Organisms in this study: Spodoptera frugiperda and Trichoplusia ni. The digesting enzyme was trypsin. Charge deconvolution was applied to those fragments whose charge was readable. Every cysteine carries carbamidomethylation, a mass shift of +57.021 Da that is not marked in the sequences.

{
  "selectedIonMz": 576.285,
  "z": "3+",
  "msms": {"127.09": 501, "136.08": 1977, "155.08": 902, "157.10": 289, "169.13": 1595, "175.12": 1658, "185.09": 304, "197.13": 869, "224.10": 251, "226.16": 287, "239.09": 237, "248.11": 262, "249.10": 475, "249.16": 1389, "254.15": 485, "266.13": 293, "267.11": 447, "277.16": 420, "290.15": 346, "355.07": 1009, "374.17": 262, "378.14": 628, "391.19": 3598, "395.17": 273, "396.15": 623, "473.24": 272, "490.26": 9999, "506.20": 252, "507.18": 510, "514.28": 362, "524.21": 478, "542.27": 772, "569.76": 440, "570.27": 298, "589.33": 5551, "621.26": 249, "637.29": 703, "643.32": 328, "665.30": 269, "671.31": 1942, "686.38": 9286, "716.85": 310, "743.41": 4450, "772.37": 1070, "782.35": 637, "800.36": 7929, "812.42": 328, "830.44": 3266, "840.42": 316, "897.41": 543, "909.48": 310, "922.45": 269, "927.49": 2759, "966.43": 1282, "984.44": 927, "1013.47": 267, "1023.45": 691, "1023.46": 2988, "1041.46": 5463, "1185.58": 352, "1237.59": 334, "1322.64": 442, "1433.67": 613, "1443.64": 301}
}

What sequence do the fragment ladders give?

Taking the precursor at m/z 576.285 with its charge of 3+, we get a neutral mass of 1725.833 Da.

The y ions, taken from the C-terminus, build up from water plus a proton (19.018):
y1 175.12: +156.10 = R
y2 290.15: +115.03 = D
y3 391.19: +101.04 = T
y4 490.26: +99.07 = V
y5 589.33: +99.07 = V
y6 686.38: +97.05 = P
y7 743.41: +57.03 = G
y8 830.44: +87.03 = S
y9 927.49: +97.05 = P
y11 1185.58: +258.09 = a gap consistent with E + E
y12 1322.64: +137.06 = H
The last y ion falls 404.20 short of MH+, which corresponds to residues left unassigned

b-ion series, N-terminus onward, starting at 1.007 (a proton):
b2 277.16: +276.15 = tentatively L/I + Y, order unknown
b4 542.27: +265.11 = tentatively H + Q, order unknown
b5 671.31: +129.04 = E
b6 800.36: +129.05 = E
b7 897.41: +97.05 = P
b8 984.44: +87.03 = S
b9 1041.46: +57.02 = G
b11 1237.59: +196.13 = tentatively P + V, order unknown

From b 277.16, y 1322.64 and the neutral mass: 128.05 = Q

Result: [gap 276.15]QHEEPSGPVVTDR, incomplete where a mass is shown.

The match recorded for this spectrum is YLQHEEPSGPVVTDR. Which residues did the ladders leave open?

276.15 Da is YL, whose residues add up to 276.147.
Peptide mass: 1725.832 Da (calculated).

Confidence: 99%
Peaks accounted for: 175.12 -> y1 +R, 290.15 -> y2 +D, 391.19 -> y3 +T, 490.26 -> y4 +V, 589.33 -> y5 +V, 686.38 -> y6 +P, 743.41 -> y7 +G, 830.44 -> y8 +S, 927.49 -> y9 +P, 1185.58 -> y11 +EE, 1322.64 -> y12 +H, 277.16 -> b2 +YL, 542.27 -> b4 +QH, 671.31 -> b5 +E, 800.36 -> b6 +E, 897.41 -> b7 +P, 984.44 -> b8 +S, 1041.46 -> b9 +G, 569.76 -> b10^2+ +P, 1237.59 -> b11 +V, 374.17 -> y3-17, 473.24 -> y4-17, 909.48 -> y9-18, 1433.67 -> y13-17, 716.85 -> y13-18^2+, 782.35 -> b6-18, 966.43 -> b8-18, 1023.45 -> b9-18, 249.16 -> a2, 514.28 -> a4, 643.32 -> a5, 772.37 -> a6, 1013.47 -> a9, 127.09 -> int. GP-28, 155.08 -> int. GP, 157.10 -> int. PS-28, 169.13 -> int. PV-28, 185.09 -> int. PS, 197.13 -> int. PV, 249.10 -> int. HE-18, 254.15 -> int. GPV, 266.13 -> int. QH, 267.11 -> int. HE, 378.14 -> int. HEE-18, 395.17 -> int. QHE, 396.15 -> int. HEE, 524.21 -> int. QHEE, 136.08 -> Y immonium